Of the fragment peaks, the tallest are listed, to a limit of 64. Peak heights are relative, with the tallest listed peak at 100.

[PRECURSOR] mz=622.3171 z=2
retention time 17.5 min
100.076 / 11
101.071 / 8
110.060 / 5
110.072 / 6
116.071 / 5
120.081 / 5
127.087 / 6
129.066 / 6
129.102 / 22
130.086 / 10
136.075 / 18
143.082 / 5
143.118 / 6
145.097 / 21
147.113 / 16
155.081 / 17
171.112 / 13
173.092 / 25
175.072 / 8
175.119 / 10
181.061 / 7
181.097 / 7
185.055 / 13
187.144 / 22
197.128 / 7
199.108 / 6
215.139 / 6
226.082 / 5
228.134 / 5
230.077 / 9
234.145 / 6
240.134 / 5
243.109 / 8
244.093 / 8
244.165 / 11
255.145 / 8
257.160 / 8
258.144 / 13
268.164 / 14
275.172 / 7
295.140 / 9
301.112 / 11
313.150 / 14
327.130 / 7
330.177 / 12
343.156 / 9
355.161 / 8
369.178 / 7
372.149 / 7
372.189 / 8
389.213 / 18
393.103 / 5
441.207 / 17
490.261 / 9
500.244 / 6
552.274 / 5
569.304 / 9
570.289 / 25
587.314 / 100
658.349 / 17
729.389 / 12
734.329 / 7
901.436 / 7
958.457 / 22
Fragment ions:
y5+: 587.314
b2+: 173.092
y5-NH3+: 570.289
y1-H2O+: 129.102
internal-TL-CO: 187.144
y10+: 958.457
a2+: 145.097
y3+: 389.213
b2-H2O+: 155.081
y6+: 658.349
internal-PTNQ: 441.207
y1+: 147.113
b3-H2O+: 268.164
internal-PTN: 313.150
internal-LG: 171.112
y2-NH3+: 258.144
y7+: 729.389
internal-GGDA: 301.112
y1-NH3+: 130.086
y4+: 490.261
internal-PTN-H2O: 295.140
internal-GGD: 230.077
y5-H2O+: 569.304
y2-H2O+: 257.160
internal-DAAP: 355.161
imm Q: 101.071
internal-NQ: 243.109
internal-GDA: 244.093
y3-NH3+: 372.189
internal-TL-H2O: 197.128
y2+: 275.172
y9+: 901.436
internal-PT-H2O: 181.097
internal-LG-CO: 143.118
internal-PT: 199.108
internal-TL: 215.139
internal-AA: 143.082
internal-LGG: 228.134
internal-AAP: 240.134
Best match: ATLGGDAAPTNQK
Certainty: 0.99
Mods: none
Molecular formula: C51H86N16O20
Theoretical neutral mass: 1242.6204 Da
Share of listed intensity explained: 74%
Bonds covered: 10 of 12
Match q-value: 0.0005
Residues whose order the peaks leave open: A1-T2, G5-D6

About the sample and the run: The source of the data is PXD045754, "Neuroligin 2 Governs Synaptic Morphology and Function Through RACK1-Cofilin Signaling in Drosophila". The biological source of the sample is Drosophila melanogaster. Sample details: extract: affinity pull-down. For digestion, trypsin was used. Measured on Q Exactive (HCD).